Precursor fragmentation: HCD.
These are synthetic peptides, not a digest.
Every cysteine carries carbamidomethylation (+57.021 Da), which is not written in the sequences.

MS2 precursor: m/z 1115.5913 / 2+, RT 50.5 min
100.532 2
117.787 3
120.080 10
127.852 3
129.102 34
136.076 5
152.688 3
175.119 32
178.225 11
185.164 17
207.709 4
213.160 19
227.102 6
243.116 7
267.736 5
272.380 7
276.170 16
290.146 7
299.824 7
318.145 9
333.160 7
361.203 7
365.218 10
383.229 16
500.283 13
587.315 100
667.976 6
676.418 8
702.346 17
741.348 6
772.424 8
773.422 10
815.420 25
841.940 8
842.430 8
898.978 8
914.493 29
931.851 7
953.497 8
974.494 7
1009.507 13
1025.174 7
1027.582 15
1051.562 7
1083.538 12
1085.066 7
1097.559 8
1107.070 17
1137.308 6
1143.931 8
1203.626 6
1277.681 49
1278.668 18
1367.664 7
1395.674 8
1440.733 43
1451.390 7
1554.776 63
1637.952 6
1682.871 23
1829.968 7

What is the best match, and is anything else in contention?
1. LVSTFKNYYSLVLDSPLDR (0.99)

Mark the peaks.
y1 +R = 175.119; y2 +D = 290.146; y4 +PL = 500.283; y5 +S = 587.315; y6 +D = 702.346; y7 +L = 815.420; y8 +V = 914.493; y9 +L = 1027.582; y11 +YS = 1277.681; y12 +Y = 1440.733; y13 +N = 1554.776; y14 +K = 1682.871; y14 2+ = 841.940; y17 2+ +STF = 1009.507; b2 +LV = 213.160; b8 = 953.497; b4-H2O = 383.229; b7-NH3 = 773.422; a2 = 185.164; precursor-NH3 2+ = 1107.070; internal-FK = 276.170; imm(F) = 120.080; imm(Y) = 136.076

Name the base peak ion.
The ion y5 accounts for m/z 587.315: the last 5 residues (SPLDR), charge 1+.

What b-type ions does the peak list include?
b2 and b8.